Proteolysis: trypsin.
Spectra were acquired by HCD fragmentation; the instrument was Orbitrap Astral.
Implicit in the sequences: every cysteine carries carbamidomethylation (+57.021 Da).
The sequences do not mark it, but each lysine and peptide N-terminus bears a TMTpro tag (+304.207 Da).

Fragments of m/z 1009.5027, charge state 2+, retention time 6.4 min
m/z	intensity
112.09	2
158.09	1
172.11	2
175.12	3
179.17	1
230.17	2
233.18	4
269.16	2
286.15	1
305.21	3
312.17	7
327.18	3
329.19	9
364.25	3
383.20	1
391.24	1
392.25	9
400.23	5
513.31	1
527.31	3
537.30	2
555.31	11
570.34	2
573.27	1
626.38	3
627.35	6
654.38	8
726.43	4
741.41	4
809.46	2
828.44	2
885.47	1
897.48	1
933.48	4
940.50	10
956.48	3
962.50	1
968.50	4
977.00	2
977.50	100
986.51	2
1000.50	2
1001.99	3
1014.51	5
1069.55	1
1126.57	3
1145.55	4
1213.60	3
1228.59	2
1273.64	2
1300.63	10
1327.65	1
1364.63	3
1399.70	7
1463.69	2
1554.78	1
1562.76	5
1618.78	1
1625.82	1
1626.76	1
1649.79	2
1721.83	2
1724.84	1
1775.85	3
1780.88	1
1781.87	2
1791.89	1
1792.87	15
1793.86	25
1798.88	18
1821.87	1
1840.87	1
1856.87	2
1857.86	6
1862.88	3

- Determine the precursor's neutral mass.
  Neutral mass: 2016.991 Da; formula: (m/z − 1.00728) × 2.

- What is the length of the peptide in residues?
  The peptide is 17 residues long.

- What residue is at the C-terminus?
  That is arginine (R).

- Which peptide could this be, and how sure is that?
  1. SYVSSGEMM(ox)VGGLAPGR (confident, 98%)

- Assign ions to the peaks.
  112.09 → imm(R-NH3)
158.09 → y1-NH3
175.12 → y1
305.21 → whole tag
312.17 → y3-NH3
329.19 → y3
364.25 → a1
383.20 → y4-NH3
392.25 → b1
400.23 → y4
513.31 → y5
527.31 → a2
537.30 → b2-H2O
555.31 → b2
570.34 → y6
626.38 → a3
627.35 → y7
654.38 → b3
726.43 → y8
741.41 → b4
809.46 → y9-CH4SO
828.44 → b5
885.47 → b6
940.50 → y10-CH4SO
977.50 → prec-CH4SO++
986.51 → a7
1000.50 → prec-H2O++
1014.51 → b7
1069.55 → y11-CH4SO
1126.57 → y12-CH4SO
1145.55 → b8
1213.60 → y13-CH4SO
1228.59 → b9-CH4SO
1300.63 → y14-CH4SO
1327.65 → b10-CH4SO
1364.63 → y14
1399.70 → y15-CH4SO
1463.69 → y15
1554.78 → b13-CH4SO
1562.76 → y16-CH4SO
1618.78 → b13
1625.82 → b14-CH4SO
1626.76 → y16